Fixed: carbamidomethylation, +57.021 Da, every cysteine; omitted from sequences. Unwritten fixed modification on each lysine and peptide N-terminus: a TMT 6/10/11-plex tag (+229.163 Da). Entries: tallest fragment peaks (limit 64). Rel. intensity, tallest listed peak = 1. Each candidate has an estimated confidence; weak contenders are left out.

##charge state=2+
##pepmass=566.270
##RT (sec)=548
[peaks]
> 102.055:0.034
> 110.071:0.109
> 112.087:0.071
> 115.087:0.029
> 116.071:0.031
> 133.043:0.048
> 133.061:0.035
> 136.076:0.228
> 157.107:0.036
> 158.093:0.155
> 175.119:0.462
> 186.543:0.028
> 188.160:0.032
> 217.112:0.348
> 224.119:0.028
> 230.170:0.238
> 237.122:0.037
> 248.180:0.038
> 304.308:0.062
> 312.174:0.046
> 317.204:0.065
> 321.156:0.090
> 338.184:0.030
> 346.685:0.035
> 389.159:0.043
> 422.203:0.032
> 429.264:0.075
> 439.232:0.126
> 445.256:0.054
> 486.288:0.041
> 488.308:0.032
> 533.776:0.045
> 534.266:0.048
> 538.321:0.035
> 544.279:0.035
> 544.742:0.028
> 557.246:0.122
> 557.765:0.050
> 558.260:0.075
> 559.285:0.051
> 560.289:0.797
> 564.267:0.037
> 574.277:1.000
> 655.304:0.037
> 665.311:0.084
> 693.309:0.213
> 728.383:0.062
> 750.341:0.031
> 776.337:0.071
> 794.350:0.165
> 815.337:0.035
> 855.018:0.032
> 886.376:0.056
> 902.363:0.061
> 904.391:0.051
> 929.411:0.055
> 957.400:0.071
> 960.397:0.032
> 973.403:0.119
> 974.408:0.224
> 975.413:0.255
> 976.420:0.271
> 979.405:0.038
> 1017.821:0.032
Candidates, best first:
1. SCSETYR, very high
Modifications: only the fixed ones
Chemical formula: C43[13C]4H75N12[15N]O17S
Bond coverage: 6 of 6
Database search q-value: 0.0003
Fragment assignments:
| m/z | ion |
|---|---|
| 102.055 | imm E |
| 112.087 | imm R-NH3 |
| 133.043 | imm C(cam) |
| 136.076 | imm Y |
| 157.107 | y1-H2O |
| 158.093 | y1-NH3 |
| 175.119 | y1 |
| 230.170 | tag ion |
| 317.204 | b1 |
| 321.156 | y2-NH3 |
| 338.184 | y2 |
| 422.203 | y3-NH3 |
| 439.232 | y3 |
| 557.765 | precursor-NH3(2+) |
| 564.267 | b3 |
| 655.304 | y5 |
| 665.311 | a4 |
| 693.309 | b4 |
| 776.337 | b5-H2O |
| 794.350 | b5 |
| 815.337 | y6 |

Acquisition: Organism of origin: Rattus norvegicus. Sample details: material: adenohypophysis; multiplexed conditions: negative control and GnRH (gonadorelin) treated. The proteins had been digested by trypsin. Instrument: Q Exactive HF; fragmentation: HCD.